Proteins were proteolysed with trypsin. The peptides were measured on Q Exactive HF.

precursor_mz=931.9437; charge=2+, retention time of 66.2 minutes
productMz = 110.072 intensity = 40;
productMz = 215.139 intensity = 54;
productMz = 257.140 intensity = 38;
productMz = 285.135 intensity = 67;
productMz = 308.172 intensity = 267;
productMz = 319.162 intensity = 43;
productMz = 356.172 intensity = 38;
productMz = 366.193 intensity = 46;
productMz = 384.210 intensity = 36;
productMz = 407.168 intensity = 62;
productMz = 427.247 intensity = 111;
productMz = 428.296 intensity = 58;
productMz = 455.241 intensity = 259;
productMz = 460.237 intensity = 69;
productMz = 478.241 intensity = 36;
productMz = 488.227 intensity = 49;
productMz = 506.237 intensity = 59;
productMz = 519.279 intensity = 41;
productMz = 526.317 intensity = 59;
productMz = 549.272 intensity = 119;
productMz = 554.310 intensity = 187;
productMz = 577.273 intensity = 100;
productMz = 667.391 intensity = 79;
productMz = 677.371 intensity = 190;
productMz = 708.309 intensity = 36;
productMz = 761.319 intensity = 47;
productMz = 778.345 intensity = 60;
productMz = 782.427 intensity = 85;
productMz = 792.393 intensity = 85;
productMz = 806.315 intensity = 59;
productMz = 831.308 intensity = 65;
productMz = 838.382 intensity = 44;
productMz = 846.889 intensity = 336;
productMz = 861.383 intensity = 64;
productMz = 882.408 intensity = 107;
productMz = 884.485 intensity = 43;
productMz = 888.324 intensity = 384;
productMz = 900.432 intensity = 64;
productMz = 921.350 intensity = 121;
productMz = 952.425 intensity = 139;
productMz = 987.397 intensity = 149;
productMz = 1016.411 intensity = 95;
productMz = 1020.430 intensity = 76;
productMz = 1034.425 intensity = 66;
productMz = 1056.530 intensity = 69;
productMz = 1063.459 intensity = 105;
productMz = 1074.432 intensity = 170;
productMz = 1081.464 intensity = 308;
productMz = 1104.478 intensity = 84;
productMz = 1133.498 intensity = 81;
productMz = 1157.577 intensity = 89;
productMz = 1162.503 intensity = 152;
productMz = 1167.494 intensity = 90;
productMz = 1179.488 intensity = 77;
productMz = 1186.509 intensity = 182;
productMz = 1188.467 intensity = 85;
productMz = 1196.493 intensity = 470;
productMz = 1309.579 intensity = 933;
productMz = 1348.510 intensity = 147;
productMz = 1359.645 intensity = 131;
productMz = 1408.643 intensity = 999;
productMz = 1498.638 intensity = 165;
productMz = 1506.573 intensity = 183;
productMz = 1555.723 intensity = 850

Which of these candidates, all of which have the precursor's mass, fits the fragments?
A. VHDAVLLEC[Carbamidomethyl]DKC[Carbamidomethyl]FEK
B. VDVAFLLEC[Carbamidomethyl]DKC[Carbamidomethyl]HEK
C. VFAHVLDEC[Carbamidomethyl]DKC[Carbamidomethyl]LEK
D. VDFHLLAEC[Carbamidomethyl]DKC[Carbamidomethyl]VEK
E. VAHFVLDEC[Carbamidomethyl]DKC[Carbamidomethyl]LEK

Selected: E, VAHFVLDEC[Carbamidomethyl]DKC[Carbamidomethyl]LEK. Matching b and y ions: 1 for A, 1 for B, 14 for C, 1 for D and 17 for E.

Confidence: near certain, 99%
Explained peaks:
* 1408.643 = y11+
* 1309.579 = y10+
* 1555.723 = y12+
* 1196.493 = y9+
* 846.889 = y13++
* 1081.464 = y8+
* 308.172 = b3+
* 455.241 = b4+
* 677.371 = y5+
* 554.310 = b5+
* 1186.509 = b10+
* 952.425 = y7+
* 549.272 = y4+
* 427.247 = a4+
* 882.408 = y14++
* 1063.459 = y8-H2O+
* 792.393 = y6+
* 782.427 = b7+
* 667.391 = b6+
* 285.135 = internal HF
* 526.317 = a5+
* 838.382 = y13-NH3++
* 110.072 = Imm-H
* 356.172 = internal AHF
* 257.140 = internal HF-CO